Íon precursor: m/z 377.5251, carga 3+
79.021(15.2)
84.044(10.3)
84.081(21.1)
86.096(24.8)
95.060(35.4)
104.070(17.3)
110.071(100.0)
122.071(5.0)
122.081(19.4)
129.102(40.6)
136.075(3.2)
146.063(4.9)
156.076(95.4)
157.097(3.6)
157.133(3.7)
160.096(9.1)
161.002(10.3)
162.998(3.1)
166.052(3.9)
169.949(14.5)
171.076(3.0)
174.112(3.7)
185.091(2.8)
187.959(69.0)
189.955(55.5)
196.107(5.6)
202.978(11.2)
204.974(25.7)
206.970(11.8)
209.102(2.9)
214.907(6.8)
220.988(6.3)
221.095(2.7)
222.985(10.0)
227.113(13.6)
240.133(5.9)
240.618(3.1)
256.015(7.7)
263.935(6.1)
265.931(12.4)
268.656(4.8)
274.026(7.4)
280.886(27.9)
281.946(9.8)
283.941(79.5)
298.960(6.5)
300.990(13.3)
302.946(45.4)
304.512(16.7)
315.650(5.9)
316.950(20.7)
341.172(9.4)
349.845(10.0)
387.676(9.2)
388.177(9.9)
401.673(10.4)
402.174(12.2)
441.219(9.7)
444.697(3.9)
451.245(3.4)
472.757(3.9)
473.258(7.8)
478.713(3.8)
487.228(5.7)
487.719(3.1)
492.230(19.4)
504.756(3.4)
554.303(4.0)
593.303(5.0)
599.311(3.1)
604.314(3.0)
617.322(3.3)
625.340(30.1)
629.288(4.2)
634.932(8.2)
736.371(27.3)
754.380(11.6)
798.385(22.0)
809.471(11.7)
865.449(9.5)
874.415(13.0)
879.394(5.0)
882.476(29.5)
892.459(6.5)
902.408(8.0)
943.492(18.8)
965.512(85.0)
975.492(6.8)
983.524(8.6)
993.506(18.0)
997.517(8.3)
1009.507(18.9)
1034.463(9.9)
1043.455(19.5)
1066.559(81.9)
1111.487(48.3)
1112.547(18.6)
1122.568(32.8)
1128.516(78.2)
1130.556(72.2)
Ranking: {"M(ox)TKEAIREH": "99%"}
Modified residues: oxidation on M1; Elemental formula: C46H79N15O16S; Calculated monoisotopic mass: 1129.5550 Da; Precursor error: -1.3 ppm; Bonds covered: 7 of 8; Protein's organism: Homo sapiens; Observed mass: 1129.553 Da; Order taken from the database: R7-E8
Peak labels:
y1: 156.076
y3: 441.219
y4: 554.303
y5: 625.340
y6: 754.380
y7: 882.476
y8: 983.524
b8: 975.492
y6-H2O: 736.371
y7-NH3: 865.449
y8-H2O: 965.512
b2-CH4SO: 185.091
a2: 221.095
prec: 1130.556
immonium E-H2O: 84.044
immonium K-NH3: 84.081
immonium L/I: 86.096
immonium H: 110.071

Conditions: Species listed for the study: Homo sapiens and Human immunodeficiency virus 1. The study examines how HLA-C*12:02-restricted CD8+ T cells select an HIV-1 Pol escape mutant (PolV472A) and how KIR2DL2+ NK cells recognise cells infected with it. HLA class I immunopeptidomes were profiled from CD4.221-C*12:02 cells infected with wild-type NL4-3 or the PolV472A mutant virus, each sample split into odd and even HPLC fraction pools. Sample conditions: strain: CD4.221-C*12:02; material: B lymphoblastoid cells; treatment: HIV-1 NL4-3 infection; genotype: virus wild type; time: 3 days post infection; extract: HLA class I peptides (W6/32 immunoprecipitation); fraction: even fraction pool. Undigested sample; no protease applied. Data acquired on Q Exactive HF.